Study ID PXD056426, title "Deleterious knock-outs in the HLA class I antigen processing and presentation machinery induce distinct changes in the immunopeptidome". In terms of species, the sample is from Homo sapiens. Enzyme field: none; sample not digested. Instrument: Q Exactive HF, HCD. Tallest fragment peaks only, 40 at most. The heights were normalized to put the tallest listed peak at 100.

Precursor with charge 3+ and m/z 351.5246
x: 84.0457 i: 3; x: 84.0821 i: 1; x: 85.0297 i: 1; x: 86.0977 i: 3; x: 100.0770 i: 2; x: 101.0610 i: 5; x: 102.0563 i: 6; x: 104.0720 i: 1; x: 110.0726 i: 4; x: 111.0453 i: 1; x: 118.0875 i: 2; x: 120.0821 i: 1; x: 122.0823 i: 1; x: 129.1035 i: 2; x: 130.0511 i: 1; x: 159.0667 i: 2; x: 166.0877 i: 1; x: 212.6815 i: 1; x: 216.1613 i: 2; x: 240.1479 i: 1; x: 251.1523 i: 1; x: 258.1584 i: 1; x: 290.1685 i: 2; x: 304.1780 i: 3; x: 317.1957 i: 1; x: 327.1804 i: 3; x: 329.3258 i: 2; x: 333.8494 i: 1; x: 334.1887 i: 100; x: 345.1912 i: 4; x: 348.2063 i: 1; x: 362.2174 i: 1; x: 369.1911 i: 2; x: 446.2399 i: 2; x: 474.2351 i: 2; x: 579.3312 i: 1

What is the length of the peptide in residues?
9 residues.

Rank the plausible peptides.
RTSEPLHNV
Reliability: firm

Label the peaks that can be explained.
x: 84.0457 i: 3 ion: Imm-E-H2O; x: 84.0821 i: 1 ion: ?; x: 85.0297 i: 1 ion: ?; x: 86.0977 i: 3 ion: Imm-L/I; x: 100.0770 i: 2 ion: y1-H2O; x: 101.0610 i: 5 ion: ?; x: 102.0563 i: 6 ion: Imm-E; x: 104.0720 i: 1 ion: ?; x: 110.0726 i: 4 ion: Imm-H; x: 111.0453 i: 1 ion: ?; x: 118.0875 i: 2 ion: y1; x: 120.0821 i: 1 ion: ?; x: 122.0823 i: 1 ion: ?; x: 129.1035 i: 2 ion: ?; x: 130.0511 i: 1 ion: ?; x: 159.0667 i: 2 ion: ?; x: 166.0877 i: 1 ion: ?; x: 212.6815 i: 1 ion: ?; x: 216.1613 i: 2 ion: ?; x: 240.1479 i: 1 ion: b2-H2O; x: 251.1523 i: 1 ion: ?; x: 258.1584 i: 1 ion: b2; x: 290.1685 i: 2 ion: y5^2+; x: 304.1780 i: 3 ion: ?; x: 317.1957 i: 1 ion: a3; x: 327.1804 i: 3 ion: b3-H2O; x: 329.3258 i: 2 ion: ?; x: 333.8494 i: 1 ion: ?; x: 334.1887 i: 100 ion: ?; x: 345.1912 i: 4 ion: b3; x: 348.2063 i: 1 ion: ?; x: 362.2174 i: 1 ion: ?; x: 369.1911 i: 2 ion: y3; x: 446.2399 i: 2 ion: a4; x: 474.2351 i: 2 ion: b4; x: 579.3312 i: 1 ion: y5